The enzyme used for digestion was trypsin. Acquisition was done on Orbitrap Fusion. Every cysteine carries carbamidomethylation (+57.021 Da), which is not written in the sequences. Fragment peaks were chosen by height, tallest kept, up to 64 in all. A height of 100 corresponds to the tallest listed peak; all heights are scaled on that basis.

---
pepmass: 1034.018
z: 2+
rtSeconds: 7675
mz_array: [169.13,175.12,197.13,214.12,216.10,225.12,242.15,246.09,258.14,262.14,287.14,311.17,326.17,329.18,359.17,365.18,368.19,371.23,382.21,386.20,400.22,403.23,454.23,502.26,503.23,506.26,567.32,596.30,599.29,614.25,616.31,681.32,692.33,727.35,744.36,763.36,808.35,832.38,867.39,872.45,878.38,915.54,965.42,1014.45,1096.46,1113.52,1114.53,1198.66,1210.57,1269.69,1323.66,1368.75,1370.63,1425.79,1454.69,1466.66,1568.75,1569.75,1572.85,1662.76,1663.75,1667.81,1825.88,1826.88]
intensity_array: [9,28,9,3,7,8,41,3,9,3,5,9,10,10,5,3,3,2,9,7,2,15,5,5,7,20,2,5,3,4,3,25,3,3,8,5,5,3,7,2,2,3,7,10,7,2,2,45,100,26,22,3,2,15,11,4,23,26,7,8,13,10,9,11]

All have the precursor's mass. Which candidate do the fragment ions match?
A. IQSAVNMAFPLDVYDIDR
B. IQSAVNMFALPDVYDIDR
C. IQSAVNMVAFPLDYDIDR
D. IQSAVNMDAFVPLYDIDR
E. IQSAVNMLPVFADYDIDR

Answer: E
Matched b and y ions by option: 12 for A, 12 for B, 12 for C, 12 for D and 16 for E.

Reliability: 99%
Fragment ions: y10+ 1210.57, b2+ 242.15, y1+ 175.12, y13+ isotope 1569.75, y5+ 681.32, y13+ 1568.75, y11+ 1323.66, y3+ 403.23, y16+ isotope 1826.88, y12+ 1454.69, y8+ 1014.45, b3+ 329.18, y14+ 1667.81, y16+ 1825.88, internal PV-CO 169.13, b4-H2O+ 382.21, b3-H2O+ 311.17, internal PV 197.13, internal SAV 258.14, b7+ 744.36, b2-NH3+ 225.12, y3-NH3+ 386.20, internal QS 216.10, y7+ 867.39, internal NML 359.17, b6-NH3+ 596.30, internal QSA 287.14, internal VN 214.12, b7-NH3+ 727.35, internal NM 246.09, b4+ 400.22, y9+ isotope 1114.53, y9+ 1113.52